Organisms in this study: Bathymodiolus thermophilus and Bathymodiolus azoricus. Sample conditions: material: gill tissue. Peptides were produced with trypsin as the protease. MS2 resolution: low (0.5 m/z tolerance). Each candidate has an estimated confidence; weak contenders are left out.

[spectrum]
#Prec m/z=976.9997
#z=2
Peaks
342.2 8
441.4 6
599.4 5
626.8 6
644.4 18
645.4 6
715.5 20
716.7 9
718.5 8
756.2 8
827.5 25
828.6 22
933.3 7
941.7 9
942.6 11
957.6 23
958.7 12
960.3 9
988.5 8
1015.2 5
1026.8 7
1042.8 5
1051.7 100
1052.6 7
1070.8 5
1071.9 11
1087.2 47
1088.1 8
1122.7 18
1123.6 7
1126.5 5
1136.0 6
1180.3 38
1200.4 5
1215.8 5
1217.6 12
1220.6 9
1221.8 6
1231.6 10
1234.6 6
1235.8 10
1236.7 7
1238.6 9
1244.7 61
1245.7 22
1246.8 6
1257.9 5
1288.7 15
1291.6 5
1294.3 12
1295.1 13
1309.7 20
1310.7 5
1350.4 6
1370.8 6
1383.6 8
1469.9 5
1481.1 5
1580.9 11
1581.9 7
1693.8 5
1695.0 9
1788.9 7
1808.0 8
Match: SVDESFAM(ox)LEIAN(deam)GVIIK, fairly high
Modifications: oxidation on M8 and deamidation on N13
Formula: C86H141N19O30S
Calculated mass: 1951.9812 Da
Cleavages seen: 9 of 17
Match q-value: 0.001
Precursor neutral mass: 1951.985 Da
Order not shown by the fragments: S1-F6, N13-V15, I17-K18
Identified fragments:
y9	957.6
y8	828.6
b12	1309.7
y7	715.5
y6	644.4
y12	1288.7
y9 isotope	958.7
y11	1217.6
b15	1580.9
y7 isotope	716.7
b11-18	1220.6
b11	1238.6
b17-18	1788.9
b15 isotope	1581.9
y6 isotope	645.4
b11-18 isotope	1221.8
b12-18	1291.6
y10	1070.8
b12 isotope	1310.7
b16	1693.8